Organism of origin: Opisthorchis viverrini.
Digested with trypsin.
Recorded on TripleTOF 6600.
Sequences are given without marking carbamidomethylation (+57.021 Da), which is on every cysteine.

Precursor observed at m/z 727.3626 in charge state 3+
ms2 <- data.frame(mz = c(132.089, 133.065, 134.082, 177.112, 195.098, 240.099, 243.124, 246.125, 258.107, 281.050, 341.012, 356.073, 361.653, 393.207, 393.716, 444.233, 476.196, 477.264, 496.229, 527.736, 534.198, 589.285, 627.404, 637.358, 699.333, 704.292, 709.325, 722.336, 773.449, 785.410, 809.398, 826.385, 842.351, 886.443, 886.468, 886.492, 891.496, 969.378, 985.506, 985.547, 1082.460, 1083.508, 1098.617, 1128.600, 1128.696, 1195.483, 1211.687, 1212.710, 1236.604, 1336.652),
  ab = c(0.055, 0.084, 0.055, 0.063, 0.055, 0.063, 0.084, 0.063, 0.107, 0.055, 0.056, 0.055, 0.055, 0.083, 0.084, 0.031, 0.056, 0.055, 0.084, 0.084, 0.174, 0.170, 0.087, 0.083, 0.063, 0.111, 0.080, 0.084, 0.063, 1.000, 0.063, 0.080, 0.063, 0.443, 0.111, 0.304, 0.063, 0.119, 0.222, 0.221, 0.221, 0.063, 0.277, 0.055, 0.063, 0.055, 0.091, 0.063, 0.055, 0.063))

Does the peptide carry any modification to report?
Yes, oxidation on M4.

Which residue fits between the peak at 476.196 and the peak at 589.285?
The step is 113.089; leucine or isoleucine (L/I) has residue mass 113.084 and matches it.

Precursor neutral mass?
2179.066 Da [(m/z − 1.00728) × 3].

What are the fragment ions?
- 476.196: y4
- 589.285: y5 +L
- 785.410: y7 +PV
- 393.207: y7^2
- 886.468: y8 +T
- 985.547: y9 +V
- 1098.617: y10 +L
- 1211.687: y11 +I
- 258.107: b2 +EQ
- 722.336: b6
- 969.378: b8 +SC
- 1082.460: b9 +I
- 240.099: b2-H2O
- 534.198: b4-H2O
- 704.292: b6-H2O
- 1212.710: y11 iso1

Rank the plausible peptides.
EQFM[+15.9949]LGSCILVTPVLDEGR
Estimated confidence: very strong, 99%

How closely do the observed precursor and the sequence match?
+0.3 ppm, based on a calculated m/z of 727.3624.

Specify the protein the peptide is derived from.
Glycosyl hydrolase, family 31 (X801_01528, A0A1S8X760), residues 471 to 489.